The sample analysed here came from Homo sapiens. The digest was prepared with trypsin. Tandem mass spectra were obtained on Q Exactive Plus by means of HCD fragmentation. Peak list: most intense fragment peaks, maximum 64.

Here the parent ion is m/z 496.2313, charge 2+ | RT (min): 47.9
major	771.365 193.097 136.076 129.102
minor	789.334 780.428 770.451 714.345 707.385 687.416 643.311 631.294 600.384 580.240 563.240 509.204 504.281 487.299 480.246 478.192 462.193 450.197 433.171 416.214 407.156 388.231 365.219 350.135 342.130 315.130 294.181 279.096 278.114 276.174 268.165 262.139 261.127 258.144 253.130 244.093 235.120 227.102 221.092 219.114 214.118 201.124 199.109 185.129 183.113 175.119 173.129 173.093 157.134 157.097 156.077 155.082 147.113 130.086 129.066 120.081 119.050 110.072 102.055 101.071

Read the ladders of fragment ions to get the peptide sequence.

A neutral mass of 990.448 Da follows from the precursor at m/z 496.2313 with charge 2+.

y series (read from the C-terminus; start 19.018, water plus a proton):
y1 147.113: +128.095 = K
y2 294.181: +147.068 = F
y3 365.219: +71.038 = A
y4 480.246: +115.027 = D
y5 643.311: +163.065 = Y
y6 714.345: +71.034 = A
y7 771.365: +57.020 = G
Final y -> MH+: 220.09 = a mass that would fit G + Y

In the b series, reading runs from the N-terminus and begins at a proton (1.007):
b2 221.092: +220.085 = a mass that would fit G + Y
b3 278.114: +57.022 = G

So far the sequence reads <220.085>GAYDAFK, with masses in place of the unread parts.

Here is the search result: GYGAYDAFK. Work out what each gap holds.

The gap of 220.085 is GY, calculated 220.085.
Total: 990.445 Da calculated, 990.448 Da from the precursor.

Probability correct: 99%
Fragment matches: 101.071 int(GA-28), 120.081 immonium F, 129.066 int(GA), 129.102 y1-18, 130.086 y1-17, 136.076 immonium Y, 147.113 y1, 193.097 a2, 219.114 int(AF), 221.092 b2, 278.114 b3, 279.096 int(YD), 294.181 y2, 350.135 int(AYD), 365.219 y3, 407.156 int(GAYD), 480.246 y4, 643.311 y5, 714.345 y6, 771.365 y7